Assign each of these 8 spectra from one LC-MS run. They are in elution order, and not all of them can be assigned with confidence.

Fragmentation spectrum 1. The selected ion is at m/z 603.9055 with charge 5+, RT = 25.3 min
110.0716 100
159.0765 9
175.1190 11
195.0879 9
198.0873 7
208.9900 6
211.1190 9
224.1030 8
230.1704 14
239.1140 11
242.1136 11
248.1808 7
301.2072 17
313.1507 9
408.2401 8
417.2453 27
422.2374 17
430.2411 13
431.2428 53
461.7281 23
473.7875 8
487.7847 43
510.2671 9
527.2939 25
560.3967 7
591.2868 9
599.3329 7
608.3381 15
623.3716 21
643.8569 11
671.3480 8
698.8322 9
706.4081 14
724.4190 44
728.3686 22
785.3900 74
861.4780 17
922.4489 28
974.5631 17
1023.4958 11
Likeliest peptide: [+229.1629]-APPQTHLPSGASSGTGSASATHGGGSPPGTR selected as M+1 [firm]
Observed mass: 3014.491 Da (M+1 peak)
Peaks accounted for: 110.0716 immonium H; 159.0765 internal-AS; 175.1190 y1; 195.0879 internal-HG; 211.1190 internal-TH-CO; 224.1030 internal-PSG-H2O; 230.1704 intact tag; 239.1140 internal-TH; 242.1136 internal-PSG; 301.2072 b1; 313.1507 internal-PSGA; 422.2374 b6-H2O(2+); 430.2411 y4; 431.2428 b6(2+); 461.7281 y10(2+); 487.7847 b7(2+); 510.2671 y5-NH3; 527.2939 y5; 591.2868 y13(2+); 599.3329 b10-H2O(2+); 608.3381 b10(2+); 623.3716 b4; 643.8569 b11(2+); 671.3480 y7; 698.8322 y16(2+); 706.4081 b5-H2O; 724.4190 b5; 728.3686 y8; 785.3900 y9; 861.4780 b6; 922.4489 y10; 974.5631 b7; 1023.4958 y11

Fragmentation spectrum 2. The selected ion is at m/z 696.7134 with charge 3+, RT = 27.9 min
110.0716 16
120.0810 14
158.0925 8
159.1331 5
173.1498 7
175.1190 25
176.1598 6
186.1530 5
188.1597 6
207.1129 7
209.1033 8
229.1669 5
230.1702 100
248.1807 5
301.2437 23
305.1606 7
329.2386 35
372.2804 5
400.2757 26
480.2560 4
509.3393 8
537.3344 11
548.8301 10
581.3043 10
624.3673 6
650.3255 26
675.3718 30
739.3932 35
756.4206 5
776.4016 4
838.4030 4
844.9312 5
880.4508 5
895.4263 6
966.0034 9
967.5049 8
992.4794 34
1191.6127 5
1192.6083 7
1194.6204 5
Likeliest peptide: [+229.1629]-VAHSDK[+229.1629]PGSTS[-18.0106]TASFR [fair]; or [+229.1629]-VAHSDK[+229.1629]PGS[-18.0106]TSTASFR [speculative]
The peaks do not settle the modification site.
Observed mass: 2087.118 Da
Peaks accounted for (best match): 110.0716 immonium H; 120.0810 immonium F; 158.0925 y1-NH3; 175.1190 y1; 209.1033 internal-AH; 230.1702 intact tag; 301.2437 a1; 305.1606 y2-NH3; 329.2386 b1; 372.2804 a2; 400.2757 b2; 480.2560 y4; 509.3393 a3; 537.3344 b3; 548.8301 b6(2+); 581.3043 y5; 624.3673 b4; 650.3255 y6; 675.3718 y11(2+); 739.3932 b5; 776.4016 y13(2+); 838.4030 y8; 844.9312 y14(2+); 880.4508 y15(2+); 895.4263 y9; 992.4794 y10

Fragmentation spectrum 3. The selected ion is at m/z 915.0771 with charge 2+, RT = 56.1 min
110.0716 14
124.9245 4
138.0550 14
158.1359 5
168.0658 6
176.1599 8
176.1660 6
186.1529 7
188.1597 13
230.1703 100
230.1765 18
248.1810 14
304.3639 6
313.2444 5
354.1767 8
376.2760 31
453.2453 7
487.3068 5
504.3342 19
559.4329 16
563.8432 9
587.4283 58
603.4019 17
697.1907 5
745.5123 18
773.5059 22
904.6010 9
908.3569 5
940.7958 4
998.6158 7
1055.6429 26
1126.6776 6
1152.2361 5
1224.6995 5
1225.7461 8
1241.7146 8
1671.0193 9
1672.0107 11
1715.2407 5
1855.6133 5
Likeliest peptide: [+229.1629]-K[+229.1629]WPQQVVQK[+229.1629] selected as M+1 [firm]
Observed mass: 1828.140 Da (M+1 peak)
Peaks accounted for: 230.1703 intact tag; 354.1767 internal-PQQ; 376.2760 y1; 453.2453 internal-PQQV; 487.3068 y2-NH3; 504.3342 y2; 559.4329 a1; 563.8432 b5(2+); 587.4283 b1; 603.4019 y3; 745.5123 a2; 773.5059 b2; 998.6158 b4; 1055.6429 y7; 1126.6776 b5; 1224.6995 y8-NH3; 1225.7461 b6; 1241.7146 y8

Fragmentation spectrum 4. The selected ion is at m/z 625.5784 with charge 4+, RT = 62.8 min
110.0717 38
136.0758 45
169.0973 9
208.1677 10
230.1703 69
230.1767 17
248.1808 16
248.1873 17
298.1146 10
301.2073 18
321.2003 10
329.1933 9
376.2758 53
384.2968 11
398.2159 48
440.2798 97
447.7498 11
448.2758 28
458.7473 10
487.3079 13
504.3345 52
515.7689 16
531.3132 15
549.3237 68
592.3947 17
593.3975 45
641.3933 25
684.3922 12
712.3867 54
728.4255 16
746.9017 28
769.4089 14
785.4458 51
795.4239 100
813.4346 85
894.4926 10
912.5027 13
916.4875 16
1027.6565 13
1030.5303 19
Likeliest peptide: [+229.1629]-AFTYTVAASGGGGVNMGSHQK[+229.1629] selected as M+1 [firm]
Observed mass: 2498.284 Da (M+1 peak)
Peaks accounted for: 110.0717 immonium H; 136.0758 immonium Y; 230.1703 intact tag; 301.2073 b1; 321.2003 y3(2+); 376.2758 y1; 448.2758 b2; 458.7473 y6(2+); 487.3079 y2-NH3; 504.3345 y2; 515.7689 y7(2+); 531.3132 b3-H2O; 549.3237 b3; 641.3933 y3; 684.3922 a4; 712.3867 b4; 728.4255 y4; 785.4458 y5; 795.4239 b5-H2O; 813.4346 b5; 894.4926 b6-H2O; 912.5027 b6; 916.4875 y6; 1030.5303 y7

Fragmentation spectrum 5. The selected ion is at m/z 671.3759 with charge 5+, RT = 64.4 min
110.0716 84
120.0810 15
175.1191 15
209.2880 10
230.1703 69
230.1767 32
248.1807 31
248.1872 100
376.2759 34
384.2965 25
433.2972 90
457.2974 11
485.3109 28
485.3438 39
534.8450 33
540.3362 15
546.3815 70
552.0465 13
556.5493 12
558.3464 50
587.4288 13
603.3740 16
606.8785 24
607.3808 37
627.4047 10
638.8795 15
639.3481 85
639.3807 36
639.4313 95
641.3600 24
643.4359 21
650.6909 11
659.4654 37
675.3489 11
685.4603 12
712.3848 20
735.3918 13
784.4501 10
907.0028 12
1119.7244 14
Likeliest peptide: [+229.1629]-K[+229.1629]PVGEVHSQFSTGHANSPC[+57.0215]TIIIGK[+229.1629] selected as M+1 [good]
Observed mass: 3351.843 Da (M+1 peak)
Peaks accounted for: 110.0716 immonium H; 120.0810 immonium F; 230.1703 intact tag; 376.2759 y1; 433.2972 y2; 485.3109 b5(2+); 534.8450 b6(2+); 546.3815 y3; 587.4288 b1; 603.3740 b7(2+); 650.6909 b14(3+); 659.4654 y4; 712.3848 b16(3+); 784.4501 b10(2+); 907.0028 b13(2+)

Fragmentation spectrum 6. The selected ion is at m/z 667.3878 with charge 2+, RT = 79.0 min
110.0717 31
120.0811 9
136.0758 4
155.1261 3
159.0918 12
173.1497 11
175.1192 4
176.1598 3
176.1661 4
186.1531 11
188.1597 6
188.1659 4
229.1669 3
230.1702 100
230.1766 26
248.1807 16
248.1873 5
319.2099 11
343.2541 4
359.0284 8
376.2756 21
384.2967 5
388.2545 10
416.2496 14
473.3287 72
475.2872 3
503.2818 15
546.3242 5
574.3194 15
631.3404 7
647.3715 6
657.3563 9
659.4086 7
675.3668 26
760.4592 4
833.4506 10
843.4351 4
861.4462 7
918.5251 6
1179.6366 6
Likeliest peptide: [+229.1629]-WSATWPK[+229.1629] [firm]
Precursor mass error: +1.1 ppm
Observed mass: 1332.761 Da
Peaks accounted for: 159.0918 immonium W; 230.1702 intact tag; 376.2756 y1; 388.2545 a1; 416.2496 b1; 473.3287 y2; 475.2872 a2; 503.2818 b2; 546.3242 a3; 574.3194 b3; 647.3715 a4; 657.3563 b4-H2O; 659.4086 y3; 675.3668 b4; 760.4592 y4; 833.4506 a5; 843.4351 b5-H2O; 861.4462 b5; 918.5251 y6

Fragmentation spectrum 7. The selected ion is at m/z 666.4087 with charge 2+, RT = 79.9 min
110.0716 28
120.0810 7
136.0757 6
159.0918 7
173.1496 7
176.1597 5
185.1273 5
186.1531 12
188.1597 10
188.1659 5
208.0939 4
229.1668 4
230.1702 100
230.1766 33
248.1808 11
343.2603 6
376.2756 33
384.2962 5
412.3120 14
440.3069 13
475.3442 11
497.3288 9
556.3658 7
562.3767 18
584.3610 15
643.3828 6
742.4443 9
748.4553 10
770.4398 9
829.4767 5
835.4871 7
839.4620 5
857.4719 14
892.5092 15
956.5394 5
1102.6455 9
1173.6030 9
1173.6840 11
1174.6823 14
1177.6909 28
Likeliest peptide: [+229.1629]-PLGSWSVK[+229.1629] [firm]
Precursor mass error: +1.0 ppm
Observed mass: 1330.803 Da
Peaks accounted for: 159.0918 immonium W; 230.1702 intact tag; 376.2756 y1; 412.3120 a2; 440.3069 b2; 475.3442 y2; 497.3288 b3; 556.3658 a4; 562.3767 y3; 584.3610 b4; 742.4443 a5; 748.4553 y4; 770.4398 b5; 829.4767 a6; 835.4871 y5; 839.4620 b6-H2O; 857.4719 b6; 892.5092 y6; 956.5394 b7

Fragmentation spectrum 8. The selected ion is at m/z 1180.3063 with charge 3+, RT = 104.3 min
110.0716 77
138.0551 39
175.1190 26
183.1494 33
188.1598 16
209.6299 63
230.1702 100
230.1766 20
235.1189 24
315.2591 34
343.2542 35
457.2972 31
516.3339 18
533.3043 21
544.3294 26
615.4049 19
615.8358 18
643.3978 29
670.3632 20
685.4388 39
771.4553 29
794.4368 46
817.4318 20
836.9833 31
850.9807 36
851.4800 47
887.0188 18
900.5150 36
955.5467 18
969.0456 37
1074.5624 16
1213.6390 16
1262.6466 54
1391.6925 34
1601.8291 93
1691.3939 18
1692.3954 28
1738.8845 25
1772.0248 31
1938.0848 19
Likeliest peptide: [+229.1629]-LNSVQSSERPLFLVHPIEGSTTVFHSLASR selected as M+1 [firm]
Observed mass: 3537.897 Da (M+1 peak)
Peaks accounted for: 110.0716 immonium H; 175.1190 y1; 230.1702 intact tag; 235.1189 internal-HP; 315.2591 a1; 343.2542 b1; 457.2972 b2; 516.3339 a3; 533.3043 y5; 544.3294 b3; 615.4049 a4; 615.8358 b9(2+); 643.3978 b4; 670.3632 y6; 771.4553 b5; 794.4368 b12(2+); 817.4318 y7; 850.9807 b13(2+); 851.4800 b13(2+)+i; 900.5150 b14(2+); 969.0456 b15(2+); 1074.5624 b8; 1213.6390 b9-NH3; 1262.6466 y12; 1391.6925 y13; 1601.8291 y15; 1738.8845 y16

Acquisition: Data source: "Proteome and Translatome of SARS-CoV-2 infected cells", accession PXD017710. Sample origin: Homo sapiens. Sample details: run type: fraction series; material: cells; fraction: 8. The enzyme used for digestion was trypsin. How were the spectra acquired? On Q Exactive HF, using HCD.